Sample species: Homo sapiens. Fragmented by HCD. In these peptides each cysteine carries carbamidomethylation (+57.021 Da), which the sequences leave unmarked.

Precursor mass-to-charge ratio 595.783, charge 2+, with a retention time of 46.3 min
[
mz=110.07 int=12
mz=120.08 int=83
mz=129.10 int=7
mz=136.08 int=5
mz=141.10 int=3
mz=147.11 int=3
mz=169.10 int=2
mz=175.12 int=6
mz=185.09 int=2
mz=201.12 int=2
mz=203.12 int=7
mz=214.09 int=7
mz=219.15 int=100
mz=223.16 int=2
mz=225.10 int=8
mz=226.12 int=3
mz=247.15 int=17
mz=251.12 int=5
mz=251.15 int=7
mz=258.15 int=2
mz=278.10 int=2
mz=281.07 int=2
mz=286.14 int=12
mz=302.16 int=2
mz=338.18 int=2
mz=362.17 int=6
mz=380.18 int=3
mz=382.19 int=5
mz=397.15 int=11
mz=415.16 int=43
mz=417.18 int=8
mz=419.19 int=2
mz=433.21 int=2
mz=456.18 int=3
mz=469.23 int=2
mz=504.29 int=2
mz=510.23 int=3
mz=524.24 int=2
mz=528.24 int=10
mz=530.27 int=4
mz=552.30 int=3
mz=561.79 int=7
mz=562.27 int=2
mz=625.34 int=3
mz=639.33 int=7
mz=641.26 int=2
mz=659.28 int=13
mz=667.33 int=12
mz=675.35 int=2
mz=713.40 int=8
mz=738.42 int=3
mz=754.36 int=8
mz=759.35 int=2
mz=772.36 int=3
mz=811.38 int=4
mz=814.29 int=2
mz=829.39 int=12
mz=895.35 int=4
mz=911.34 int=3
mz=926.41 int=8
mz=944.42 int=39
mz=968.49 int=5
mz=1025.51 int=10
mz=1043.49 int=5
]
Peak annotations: 278.10: y3 +SGD, 415.16: y4 +H, 528.24: y5 +I, 659.28: y6 +M, 772.36: y7 +L, 829.39: y8 +G, 944.42: y9 +D, 1043.49: y10 +V, 247.15: b2 +FV, 362.17: b3 +D, 419.19: b4 +G, 397.15: y4-18, 510.23: y5-18, 754.36: y7-18, 811.38: y8-18, 926.41: y9-18, 219.15: a2, 223.16: internal-IH-28, 225.10: internal-HS, 251.15: internal-IH, 286.14: internal-DGL, 302.16: internal-GLM, 338.18: internal-IHS, 382.19: internal-MIH, 417.18: internal-DGLM, 469.23: internal-MIHS, 110.07: immonium H, 120.08: immonium F
ID: FVDGLMIHSGD
P(correct): 99%
Elemental formula: C52H79N13O17S | Matched intensity: 74% | Measured neutral mass: 1189.551 Da